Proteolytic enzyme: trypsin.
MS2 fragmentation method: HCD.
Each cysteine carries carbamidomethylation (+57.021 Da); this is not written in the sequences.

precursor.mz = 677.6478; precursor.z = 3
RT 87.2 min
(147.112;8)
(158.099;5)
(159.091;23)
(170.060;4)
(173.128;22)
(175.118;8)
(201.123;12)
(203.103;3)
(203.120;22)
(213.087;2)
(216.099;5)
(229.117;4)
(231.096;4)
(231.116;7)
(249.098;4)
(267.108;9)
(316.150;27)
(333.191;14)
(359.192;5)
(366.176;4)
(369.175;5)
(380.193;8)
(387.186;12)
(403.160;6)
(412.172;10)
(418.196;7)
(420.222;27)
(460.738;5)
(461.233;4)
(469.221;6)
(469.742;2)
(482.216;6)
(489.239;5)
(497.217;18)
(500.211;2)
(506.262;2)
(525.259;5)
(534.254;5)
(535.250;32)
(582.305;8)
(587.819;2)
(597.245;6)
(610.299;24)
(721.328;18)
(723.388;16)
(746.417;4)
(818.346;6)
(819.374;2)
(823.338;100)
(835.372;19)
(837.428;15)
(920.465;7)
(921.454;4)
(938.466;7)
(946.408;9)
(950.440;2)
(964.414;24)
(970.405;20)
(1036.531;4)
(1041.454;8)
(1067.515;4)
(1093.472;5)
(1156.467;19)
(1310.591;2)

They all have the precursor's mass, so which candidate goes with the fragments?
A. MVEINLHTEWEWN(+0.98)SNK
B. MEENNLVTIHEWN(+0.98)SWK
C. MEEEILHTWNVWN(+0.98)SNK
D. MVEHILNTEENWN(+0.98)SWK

Answer: D

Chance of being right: 0.99
Peak labels:
147.112 → y1
159.091 → imm(W)
201.123 → internal VE-CO
203.103 → internal TE-CO
203.120 → a2
213.087 → internal TE-H2O
216.099 → internal NT
229.117 → internal VE
231.096 → internal TE
231.116 → b2
249.098 → internal EH-H2O
267.108 → internal EH
333.191 → y2
366.176 → internal VEH
380.193 → internal EHI
420.222 → y3
460.738 → b8-H2O++
469.221 → a4
469.742 → b8++
497.217 → b4
525.259 → b9-H2O++
535.250 → y4
582.305 → a5
610.299 → b5
721.328 → y5
723.388 → b6
818.346 → y6-NH3
835.372 → y6
837.428 → b7
920.465 → b8-H2O
921.454 → b8-NH3
938.466 → b8
946.408 → y7-H2O
950.440 → y15++
964.414 → y7
1067.515 → b9
1310.591 → b11